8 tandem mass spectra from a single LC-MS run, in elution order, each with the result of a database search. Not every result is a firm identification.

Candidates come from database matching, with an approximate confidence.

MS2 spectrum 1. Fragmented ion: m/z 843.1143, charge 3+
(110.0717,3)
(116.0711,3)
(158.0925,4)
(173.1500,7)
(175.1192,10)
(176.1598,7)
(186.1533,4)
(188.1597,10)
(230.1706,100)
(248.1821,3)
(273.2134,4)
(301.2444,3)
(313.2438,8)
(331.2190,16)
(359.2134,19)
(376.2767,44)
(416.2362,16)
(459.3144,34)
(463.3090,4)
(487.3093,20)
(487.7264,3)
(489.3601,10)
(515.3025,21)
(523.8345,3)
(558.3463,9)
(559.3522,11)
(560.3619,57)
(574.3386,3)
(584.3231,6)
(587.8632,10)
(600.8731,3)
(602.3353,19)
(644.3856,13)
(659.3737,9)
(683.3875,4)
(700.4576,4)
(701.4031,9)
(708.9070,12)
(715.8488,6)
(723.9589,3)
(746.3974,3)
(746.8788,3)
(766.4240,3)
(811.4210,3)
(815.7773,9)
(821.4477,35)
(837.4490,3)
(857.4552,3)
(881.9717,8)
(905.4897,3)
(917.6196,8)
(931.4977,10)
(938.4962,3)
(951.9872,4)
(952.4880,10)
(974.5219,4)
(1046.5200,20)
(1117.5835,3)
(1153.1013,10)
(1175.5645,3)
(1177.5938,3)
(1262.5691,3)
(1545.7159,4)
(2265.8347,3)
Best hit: [+229.1629]-EGVSVTEDESM[+15.9949]AEK[+229.1629]PSK[+229.1629] with an M+1 precursor (secure)
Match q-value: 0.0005 | Organism: Mus musculus
Assigned peaks: cleaved tag 230.17 | y3 560.36 | y1 376.28 | parent-CH4SO+++ 821.45 | y4++ 459.31 | b3 515.30 | b8 1046.52 | a3 487.31 | b4 602.34 | b1 359.21 | a1 331.22 | b2 416.24 | y6++ 559.35 | b7 931.50 | b5 701.40 | internal AEK[+229.1629] 558.35 | y4 917.62 | b4-H2O 584.32 | b5-H2O 683.39 | b13-CH4SO 1545.72 | y2 463.31 | y5++ 523.83 | a4 574.34 | b9 1175.56

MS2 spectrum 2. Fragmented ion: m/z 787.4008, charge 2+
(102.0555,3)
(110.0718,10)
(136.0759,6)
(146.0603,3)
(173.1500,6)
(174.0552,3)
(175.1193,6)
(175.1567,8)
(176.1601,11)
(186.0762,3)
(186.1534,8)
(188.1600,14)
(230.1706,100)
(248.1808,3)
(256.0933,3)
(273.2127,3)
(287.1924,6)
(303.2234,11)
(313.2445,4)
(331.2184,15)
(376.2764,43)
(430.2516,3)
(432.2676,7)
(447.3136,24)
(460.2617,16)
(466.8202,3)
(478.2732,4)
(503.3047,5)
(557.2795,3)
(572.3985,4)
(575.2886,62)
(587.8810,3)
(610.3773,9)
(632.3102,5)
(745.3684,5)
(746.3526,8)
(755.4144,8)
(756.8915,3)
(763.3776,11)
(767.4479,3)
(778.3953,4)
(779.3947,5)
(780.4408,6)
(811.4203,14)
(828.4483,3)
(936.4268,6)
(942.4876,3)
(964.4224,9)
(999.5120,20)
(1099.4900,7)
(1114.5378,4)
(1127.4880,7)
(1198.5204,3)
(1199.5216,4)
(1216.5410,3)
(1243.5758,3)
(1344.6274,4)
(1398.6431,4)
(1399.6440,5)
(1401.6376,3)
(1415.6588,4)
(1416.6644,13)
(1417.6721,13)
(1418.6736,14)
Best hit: [+229.1629]-TEDGNW[+31.9898]YAK[+229.1629] (probable)
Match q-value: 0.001
Assigned peaks: cleaved tag 230.17 | b3 575.29 | y1 376.28 | y2 447.31 | y6 999.51 | b2 460.26 | b1 331.22 | y4-NH3 811.42 | a1 303.22 | y3 610.38 | b6 964.42 | b5 746.35 | a2 432.27 | a7 1099.49 | b7 1127.49 | imm Y 136.08 | a6 936.43 | b4 632.31 | parent-H2O++ 778.40 | y7 1114.54 | b8 isotope 1199.52 | y4 828.45 | b3-H2O 557.28 | b8 1198.52 | imm E 102.06 | y5 942.49 | y8 1243.58

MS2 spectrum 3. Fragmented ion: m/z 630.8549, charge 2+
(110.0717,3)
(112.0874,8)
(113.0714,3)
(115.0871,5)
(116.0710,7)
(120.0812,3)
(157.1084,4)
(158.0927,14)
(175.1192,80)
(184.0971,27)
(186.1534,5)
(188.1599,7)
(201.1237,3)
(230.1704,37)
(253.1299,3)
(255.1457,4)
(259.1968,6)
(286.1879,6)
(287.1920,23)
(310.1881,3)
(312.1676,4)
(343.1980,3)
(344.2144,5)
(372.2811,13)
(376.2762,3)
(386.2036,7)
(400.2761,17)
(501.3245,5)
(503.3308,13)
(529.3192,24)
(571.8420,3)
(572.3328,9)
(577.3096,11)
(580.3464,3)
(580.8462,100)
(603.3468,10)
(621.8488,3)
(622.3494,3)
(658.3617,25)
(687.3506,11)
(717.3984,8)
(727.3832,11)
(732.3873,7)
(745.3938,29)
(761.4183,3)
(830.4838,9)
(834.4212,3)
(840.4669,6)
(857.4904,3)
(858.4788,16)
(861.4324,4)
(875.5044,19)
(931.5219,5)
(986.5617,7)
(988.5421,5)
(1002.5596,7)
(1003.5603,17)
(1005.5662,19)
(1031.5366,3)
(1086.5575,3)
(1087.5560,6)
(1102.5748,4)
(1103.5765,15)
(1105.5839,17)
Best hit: [+229.1629]-GIEESLK[+100.0160]R (probable)
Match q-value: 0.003 | Organism: Mus musculus
Assigned peaks: y1 175.12 | cleaved tag 230.17 | b5 745.39 | b4 658.36 | b3 529.32 | b1 287.19 | b2 400.28 | b6 858.48 | y1-NH3 158.09 | a2 372.28 | b5-H2O 727.38 | y4 603.35 | a6 830.48 | a5 717.40 | imm R-NH3 112.09 | y5 732.39 | y2-NH3 386.20 | b6-H2O 840.47 | a1 259.20 | a3 501.32 | y1-H2O 157.11 | y6 861.43 | parent-H2O++ isotope 622.35 | parent-H2O++ 621.85 | internal SL 201.12

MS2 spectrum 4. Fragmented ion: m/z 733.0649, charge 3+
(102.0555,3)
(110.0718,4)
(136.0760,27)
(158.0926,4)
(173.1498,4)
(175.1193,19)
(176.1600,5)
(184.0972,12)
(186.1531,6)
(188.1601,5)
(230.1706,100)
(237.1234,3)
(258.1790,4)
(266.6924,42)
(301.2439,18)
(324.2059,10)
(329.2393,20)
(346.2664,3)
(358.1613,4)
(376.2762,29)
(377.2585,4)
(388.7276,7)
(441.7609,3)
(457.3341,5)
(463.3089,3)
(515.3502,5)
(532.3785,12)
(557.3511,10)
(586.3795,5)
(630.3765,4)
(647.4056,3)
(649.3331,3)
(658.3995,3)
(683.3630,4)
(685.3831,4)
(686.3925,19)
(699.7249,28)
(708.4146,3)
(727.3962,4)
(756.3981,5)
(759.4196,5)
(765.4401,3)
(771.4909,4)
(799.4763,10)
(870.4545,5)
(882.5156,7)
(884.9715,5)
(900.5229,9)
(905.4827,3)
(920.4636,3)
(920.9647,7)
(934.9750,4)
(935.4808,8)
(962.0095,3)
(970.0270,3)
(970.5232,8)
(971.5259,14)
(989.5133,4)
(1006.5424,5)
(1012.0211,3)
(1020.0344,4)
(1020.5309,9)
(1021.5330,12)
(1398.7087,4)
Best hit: [+229.1629]-VK[+100.0160]ELTYQTEEDRK[+229.1629] (probable)
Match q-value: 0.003
Assigned peaks: cleaved tag 230.17 | y2++ 266.69 | y1 376.28 | imm Y 136.08 | b1 329.24 | b3 686.39 | a1 301.24 | y2 532.38 | y3++ 324.21 | b2 557.35 | b4 799.48 | b5 900.52 | y12++ isotope 935.48 | y4++ 388.73 | b5-H2O 882.52 | y2-NH3 515.35 | y4-NH3 759.42 | y6 1006.54 | y10++ 756.40 | y12++ 934.98 | y3-NH3 630.38 | y9 1398.71 | internal K[+100.0160]E 358.16 | y2-NH3++ 258.18 | y6-NH3 989.51 | a3 658.40 | b5-H2O++ 441.76 | y5 905.48 | y8++ 649.33 | y3 647.41 | imm E 102.06

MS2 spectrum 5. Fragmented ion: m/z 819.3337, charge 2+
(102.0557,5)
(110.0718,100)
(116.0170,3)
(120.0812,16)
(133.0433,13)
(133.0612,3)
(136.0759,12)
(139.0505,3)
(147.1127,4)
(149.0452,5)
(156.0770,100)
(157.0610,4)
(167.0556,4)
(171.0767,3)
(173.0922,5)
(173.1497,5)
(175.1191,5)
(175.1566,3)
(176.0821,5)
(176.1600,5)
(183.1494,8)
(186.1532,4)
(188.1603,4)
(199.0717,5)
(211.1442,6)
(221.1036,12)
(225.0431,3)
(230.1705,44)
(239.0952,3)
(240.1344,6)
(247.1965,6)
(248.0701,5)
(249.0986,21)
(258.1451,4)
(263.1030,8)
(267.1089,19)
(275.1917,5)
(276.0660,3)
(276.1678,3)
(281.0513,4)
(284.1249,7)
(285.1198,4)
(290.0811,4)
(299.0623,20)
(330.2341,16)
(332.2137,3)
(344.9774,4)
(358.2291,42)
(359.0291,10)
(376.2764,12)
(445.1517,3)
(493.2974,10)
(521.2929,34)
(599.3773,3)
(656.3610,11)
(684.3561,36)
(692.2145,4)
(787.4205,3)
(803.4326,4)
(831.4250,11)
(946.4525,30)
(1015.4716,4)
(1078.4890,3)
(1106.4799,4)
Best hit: [+229.1629]-QYYFDC[+57.0215]SC[+57.0215]EH (secure)
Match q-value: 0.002 | Organism: Mus musculus | Termini: one end was not made by the enzyme
Assigned peaks: y1 156.08 | imm H 110.07 | cleaved tag 230.17 | b1 358.23 | b3 684.36 | b2 521.29 | b5 946.45 | y2-H2O 267.11 | imm F 120.08 | a1 330.23 | imm C(cam) 133.04 | imm Y 136.08 | a3 656.36 | b4 831.43 | a2 493.30 | internal FD 263.10 | internal C[+57.0215]S 248.07 | imm E 102.06 | b6 1106.48 | y2 285.12 | a4 803.43 | internal C[+57.0215]E 290.08 | y5 692.21 | a6 1078.49 | y3 445.15 | internal DC[+57.0215] 276.07

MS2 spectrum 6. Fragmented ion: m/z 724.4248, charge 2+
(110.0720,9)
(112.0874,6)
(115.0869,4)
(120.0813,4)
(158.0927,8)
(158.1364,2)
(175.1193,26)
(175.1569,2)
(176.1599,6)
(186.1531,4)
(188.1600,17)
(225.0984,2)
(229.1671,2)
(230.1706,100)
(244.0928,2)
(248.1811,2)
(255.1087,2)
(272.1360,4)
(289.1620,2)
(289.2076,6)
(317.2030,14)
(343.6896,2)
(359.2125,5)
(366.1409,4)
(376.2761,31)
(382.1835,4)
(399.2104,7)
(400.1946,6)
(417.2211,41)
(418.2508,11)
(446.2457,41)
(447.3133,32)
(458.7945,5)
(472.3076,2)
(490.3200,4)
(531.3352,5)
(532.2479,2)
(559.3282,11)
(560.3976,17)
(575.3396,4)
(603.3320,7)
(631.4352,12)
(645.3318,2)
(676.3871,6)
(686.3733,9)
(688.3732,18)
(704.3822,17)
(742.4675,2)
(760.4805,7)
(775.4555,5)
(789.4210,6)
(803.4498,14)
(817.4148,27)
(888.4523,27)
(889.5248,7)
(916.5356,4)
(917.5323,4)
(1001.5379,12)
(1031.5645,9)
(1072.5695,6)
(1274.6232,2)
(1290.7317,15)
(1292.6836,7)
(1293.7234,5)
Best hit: [+229.1629]-SEIEEALAK[+229.1629] (secure)
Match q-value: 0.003 | Organism: Mus musculus | Termini: one end was not made by the enzyme
Assigned peaks: cleaved tag 230.17 | b2 446.25 | y2 447.31 | y1 376.28 | b6 888.45 | b5 817.41 | b4 688.37 | y3 560.40 | b1 317.20 | y4 631.44 | b7 1001.54 | a2 418.25 | b3 559.33 | y5 760.48 | y6 889.52 | b8 1072.57 | a5 789.42 | a1 289.21 | a3 531.34 | y5-H2O 742.47

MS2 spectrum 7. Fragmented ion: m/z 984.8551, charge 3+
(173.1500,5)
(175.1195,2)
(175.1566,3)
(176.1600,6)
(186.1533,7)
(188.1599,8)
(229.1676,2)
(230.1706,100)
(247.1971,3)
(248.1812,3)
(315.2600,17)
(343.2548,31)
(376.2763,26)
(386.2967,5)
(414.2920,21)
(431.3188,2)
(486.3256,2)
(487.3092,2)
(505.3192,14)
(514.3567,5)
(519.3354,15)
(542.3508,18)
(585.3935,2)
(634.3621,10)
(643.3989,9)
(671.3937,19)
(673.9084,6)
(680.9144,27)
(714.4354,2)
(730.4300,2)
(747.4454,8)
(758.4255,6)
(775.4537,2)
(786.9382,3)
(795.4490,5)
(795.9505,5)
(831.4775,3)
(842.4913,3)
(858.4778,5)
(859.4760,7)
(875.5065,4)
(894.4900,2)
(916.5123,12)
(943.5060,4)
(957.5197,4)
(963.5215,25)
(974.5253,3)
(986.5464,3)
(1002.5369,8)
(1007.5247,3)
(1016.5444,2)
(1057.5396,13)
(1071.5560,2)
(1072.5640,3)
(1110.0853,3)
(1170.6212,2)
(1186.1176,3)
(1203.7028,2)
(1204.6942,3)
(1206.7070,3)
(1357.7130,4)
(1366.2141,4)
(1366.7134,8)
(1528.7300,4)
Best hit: [+229.1629]-LAQESTM[+15.9949]DVE[+14.0157]NDK[+229.1629]QQLD[+14.0157]EK[+229.1629] (favoured); or [+229.1629]-LAQESTM[+15.9949]DVE[+14.0157]NDK[+229.1629]QQLDE[+14.0157]K[+229.1629] (outside chance)
Assigned peaks (best match): cleaved tag 230.17 | b1 343.25 | y7++ 680.91 | y1 376.28 | parent-CH4SO+++ 963.52 | b2 414.29 | b4 671.39 | b3 542.35 | a1 315.26 | y2 505.32 | b8-CH4SO 1057.54 | y11++ 916.51 | y3 634.36 | a4 643.40 | y4 747.45 | b6 859.48 | b5 758.43 | y9++ isotope 795.95 | a3 514.36 | y5-NH3 858.48 | a2 386.30 | y9++ 795.45 | b12-CH4SO 1528.73 | y5 875.51 | y6-NH3 986.55 | a6 831.48 | y9-NH3++ 786.94 | y2-H2O 487.31 | a5 730.43 | internal K[+229.1629]Q 486.33

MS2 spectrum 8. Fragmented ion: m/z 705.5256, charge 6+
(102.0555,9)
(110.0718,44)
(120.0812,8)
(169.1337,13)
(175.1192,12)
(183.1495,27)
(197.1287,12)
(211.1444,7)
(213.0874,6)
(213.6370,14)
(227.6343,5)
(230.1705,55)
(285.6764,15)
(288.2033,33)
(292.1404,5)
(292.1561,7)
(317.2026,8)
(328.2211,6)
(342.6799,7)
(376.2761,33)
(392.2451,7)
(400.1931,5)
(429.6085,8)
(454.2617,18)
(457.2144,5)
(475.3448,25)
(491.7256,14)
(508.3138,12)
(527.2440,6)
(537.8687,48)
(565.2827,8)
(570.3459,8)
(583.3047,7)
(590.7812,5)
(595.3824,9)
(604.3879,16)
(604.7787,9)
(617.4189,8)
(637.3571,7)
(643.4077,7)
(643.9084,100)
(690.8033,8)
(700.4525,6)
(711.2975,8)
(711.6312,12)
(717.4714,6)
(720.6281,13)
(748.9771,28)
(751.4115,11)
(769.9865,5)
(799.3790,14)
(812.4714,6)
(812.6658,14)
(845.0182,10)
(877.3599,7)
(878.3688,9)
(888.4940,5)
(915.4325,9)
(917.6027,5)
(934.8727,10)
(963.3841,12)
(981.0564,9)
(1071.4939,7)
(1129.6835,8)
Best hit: [+229.1629]-SHETDGGSAHGDEEDDGPHFEPVVPLPDK[+229.1629]IEVK[+229.1629] with an M+1 precursor (secure)
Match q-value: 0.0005 | Organism: Mus musculus
Assigned peaks: y7++ 643.91 | cleaved tag 230.17 | y5++ 537.87 | imm H 110.07 | y1 376.28 | y9++ 748.98 | internal PL-CO 183.15 | y2 475.34 | b2 454.26 | y3 604.39 | b21+++ 812.67 | b8-H2O++ 491.73 | b5 799.38 | internal PV-CO 169.13 | b19+++ 720.63 | internal PV 197.13 | b17++ 963.38 | b16++ 934.87 | b22+++ 845.02 | y6++ 595.38 | b10++ 604.78 | imm E 102.06 | internal PDK[+229.1629] 570.35 | imm F 120.08 | b1 317.20 | b12++ 690.80 | y7+++ 429.61 | internal PL 211.14 | b4++ 342.68 | b9 1071.49 | b3++ 292.16 | b3 583.30 | b15++ 877.36 | internal PD 213.09 | y4 717.47 | b9-H2O++ 527.24 | internal PDK[+229.1629]IE 812.47 | y8++ 700.45 | b5++ 400.19 | b7++ 457.21 | b2++ 227.63 | internal GPH 292.14

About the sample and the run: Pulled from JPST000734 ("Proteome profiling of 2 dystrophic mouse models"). Organism(s): Mus musculus. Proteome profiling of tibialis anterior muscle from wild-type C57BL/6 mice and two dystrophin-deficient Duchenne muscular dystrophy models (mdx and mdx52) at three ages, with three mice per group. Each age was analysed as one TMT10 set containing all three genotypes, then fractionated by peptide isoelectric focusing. Digestion of the proteins employed trypsin. Spectra were recorded on Q Exactive using HCD fragmentation.